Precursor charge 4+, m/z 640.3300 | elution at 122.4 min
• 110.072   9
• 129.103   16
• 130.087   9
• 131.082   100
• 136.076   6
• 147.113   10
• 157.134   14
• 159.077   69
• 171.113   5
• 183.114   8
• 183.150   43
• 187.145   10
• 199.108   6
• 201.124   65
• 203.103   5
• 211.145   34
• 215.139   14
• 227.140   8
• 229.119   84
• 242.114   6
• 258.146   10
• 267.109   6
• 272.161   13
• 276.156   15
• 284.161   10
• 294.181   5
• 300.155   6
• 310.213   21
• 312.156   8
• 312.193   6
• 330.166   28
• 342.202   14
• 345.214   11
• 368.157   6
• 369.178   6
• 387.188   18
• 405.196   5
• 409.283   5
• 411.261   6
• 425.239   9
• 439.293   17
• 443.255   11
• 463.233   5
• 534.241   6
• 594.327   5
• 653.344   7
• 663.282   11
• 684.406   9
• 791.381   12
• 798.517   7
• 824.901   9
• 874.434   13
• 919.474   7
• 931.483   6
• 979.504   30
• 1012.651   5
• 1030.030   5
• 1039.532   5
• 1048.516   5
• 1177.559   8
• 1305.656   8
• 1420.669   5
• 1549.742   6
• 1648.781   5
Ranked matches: {"SAIDLTPIVVEDKEEKKEEEEK": 0.90}
Mods: none; Chemical formula: C110H184N26O43; Theoretical neutral mass: 2557.3011 Da; Mass error: -4.0 ppm; Matched intensity: 82%; Cleavages seen: 17 of 21; Source protein: Chromodomain-helicase-DNA-binding protein 4 (CHD4, Q14839); Protein positions: 1648-1669; Measured neutral mass: 2557.291 Da
Fragment ions: 147.113: y1, 276.156: y2, 405.196: y3, 203.103: y3(2+), 534.241: y4, 663.282: y5, 791.381: y6, 919.474: y7, 1048.516: y8, 1177.559: y9, 1305.656: y10, 1648.781: y13, 824.901: y13(2+), 874.434: y14(2+), 979.504: y16(2+), 653.344: y16(3+), 1030.030: y17(2+), 159.077: b2, 272.161: b3, 387.188: b4, 129.103: y1-18, 130.087: y1-17, 258.146: y2-18, 369.178: b4-18, 131.082: a2, 171.113: int. TP-28, 183.150: int. PI-28, 187.145: int. LT-28, 199.108: int. TP, 201.124: int. ID-28, 211.145: int. PI, 215.139: int. LT, 229.119: int. ID, 294.181: int. LTP-18, 300.155: int. AID, 310.213: int. PIV, 312.156: int. DLT-18, 312.193: int. LTP, 330.166: int. DLT, 342.202: int. IDL, 409.283: int. PIVV, 411.261: int. TPIV

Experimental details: The sample derives from Homo sapiens. Sample conditions: strain: HEK293T; material: cells; method: Q Exactive, data-dependent MS/MS. Digestion was done with trypsin. The experiment used HCD for fragmentation.